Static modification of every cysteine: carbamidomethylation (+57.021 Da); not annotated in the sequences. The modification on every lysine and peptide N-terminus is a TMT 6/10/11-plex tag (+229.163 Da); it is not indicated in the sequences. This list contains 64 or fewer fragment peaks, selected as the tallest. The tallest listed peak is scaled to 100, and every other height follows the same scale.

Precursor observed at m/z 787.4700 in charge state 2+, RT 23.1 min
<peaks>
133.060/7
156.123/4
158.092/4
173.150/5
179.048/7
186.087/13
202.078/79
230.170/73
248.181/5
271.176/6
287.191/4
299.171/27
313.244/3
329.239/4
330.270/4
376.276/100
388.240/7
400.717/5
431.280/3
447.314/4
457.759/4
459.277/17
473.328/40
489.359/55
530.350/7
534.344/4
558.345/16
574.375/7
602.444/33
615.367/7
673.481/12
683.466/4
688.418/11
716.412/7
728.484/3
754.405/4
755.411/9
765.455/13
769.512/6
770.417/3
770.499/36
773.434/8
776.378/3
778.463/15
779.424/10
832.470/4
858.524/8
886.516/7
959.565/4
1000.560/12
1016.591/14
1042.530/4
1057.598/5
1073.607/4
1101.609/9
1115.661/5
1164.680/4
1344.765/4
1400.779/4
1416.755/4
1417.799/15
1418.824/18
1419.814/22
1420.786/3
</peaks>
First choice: GTAVGTGLNTPK (almost certain)
Elemental formula: C63[13C]8H122N16[15N]2O21 | Calculated monoisotopic mass: 1572.9241 Da | Error: +0.9 ppm | Matched intensity: 45% | Protein: Fumarate hydratase class II (fumC, A0A411DP64) | Position in protein: 229-240 | Neutral mass: 1572.925 Da | Cleavage: one end was not made by the enzyme | Order not shown by the fragments: none
Peak identities:
<peaks>
133.060/7 <n/a>
156.123/4 <n/a>
158.092/4 <n/a>
173.150/5 <n/a>
179.048/7 <n/a>
186.087/13 <n/a>
202.078/79 <n/a>
230.170/73 <whole tag>
248.181/5 <n/a>
271.176/6 <n/a>
287.191/4 <b1>
299.171/27 <n/a>
313.244/3 <n/a>
329.239/4 <n/a>
330.270/4 <n/a>
376.276/100 <y1>
388.240/7 <b2>
400.717/5 <n/a>
431.280/3 <a3>
447.314/4 <n/a>
457.759/4 <n/a>
459.277/17 <b3>
473.328/40 <y2>
489.359/55 <n/a>
530.350/7 <a4>
534.344/4 <n/a>
558.345/16 <b4>
574.375/7 <y3>
602.444/33 <n/a>
615.367/7 <b5>
673.481/12 <n/a>
683.466/4 <n/a>
688.418/11 <y4>
716.412/7 <b6>
728.484/3 <n/a>
754.405/4 <n/a>
755.411/9 <n/a>
765.455/13 <n/a>
769.512/6 <n/a>
770.417/3 <n/a>
770.499/36 <n/a>
773.434/8 <b7>
776.378/3 <n/a>
778.463/15 <parent-H2O++>
779.424/10 <n/a>
832.470/4 <n/a>
858.524/8 <y6>
886.516/7 <b8>
959.565/4 <y7>
1000.560/12 <b9>
1016.591/14 <y8>
1042.530/4 <n/a>
1057.598/5 <n/a>
1073.607/4 <a10>
1101.609/9 <b10>
1115.661/5 <y9>
1164.680/4 <n/a>
1344.765/4 <n/a>
1400.779/4 <n/a>
1416.755/4 <n/a>
1417.799/15 <n/a>
1418.824/18 <n/a>
1419.814/22 <n/a>
1420.786/3 <n/a>
</peaks>

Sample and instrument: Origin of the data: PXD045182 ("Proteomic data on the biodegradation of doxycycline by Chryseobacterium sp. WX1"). The sample was sourced from Chryseobacterium sp. P567. Experimental condition: strain: WX1; material: cells; time: 24 h; medium: doxycycline degradation medium. Digestion enzyme: trypsin. Peptides were fragmented with HCD and the spectra were recorded on Orbitrap Exploris 480.